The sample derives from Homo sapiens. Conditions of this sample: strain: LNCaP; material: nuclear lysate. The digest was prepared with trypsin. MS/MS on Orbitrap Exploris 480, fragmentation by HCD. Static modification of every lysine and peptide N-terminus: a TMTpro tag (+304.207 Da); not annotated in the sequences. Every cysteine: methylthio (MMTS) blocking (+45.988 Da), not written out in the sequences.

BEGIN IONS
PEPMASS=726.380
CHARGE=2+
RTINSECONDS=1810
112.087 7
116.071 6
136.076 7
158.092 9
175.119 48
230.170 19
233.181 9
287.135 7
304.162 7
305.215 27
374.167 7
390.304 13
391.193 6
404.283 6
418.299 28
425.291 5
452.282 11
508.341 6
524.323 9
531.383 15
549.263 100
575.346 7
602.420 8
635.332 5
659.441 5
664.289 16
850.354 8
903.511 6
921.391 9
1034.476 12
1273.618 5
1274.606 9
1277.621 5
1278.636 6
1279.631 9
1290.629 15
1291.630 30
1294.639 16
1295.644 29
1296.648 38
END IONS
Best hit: LLAGEDGTSER
Reliability: near certain
PTMs: only the fixed ones
Formula: C54[13C]7H103N15[15N]2O23
Theoretical neutral mass: 1450.7588 Da
Share of listed intensity explained: 57%
Backbone bonds with an ion: 9 of 10
Source protein: LIM and calponin homology domains-containing protein 1 (LIMCH1, Q9UPQ0)
Taxon: Homo sapiens
Residues whose order the peaks leave open: G7-T8
Ions assigned:
imm. R-NH3	112.087
y1-NH3	158.092
y1	175.119
y2-NH3	287.135
y2	304.162
cleaved tag	305.215
y3-NH3	374.167
a1	390.304
y3	391.193
b1	418.299
b2	531.383
y5	549.263
b3	602.420
b4	659.441
y6	664.289
y8	850.354
b6	903.511
y9	921.391
y10	1034.476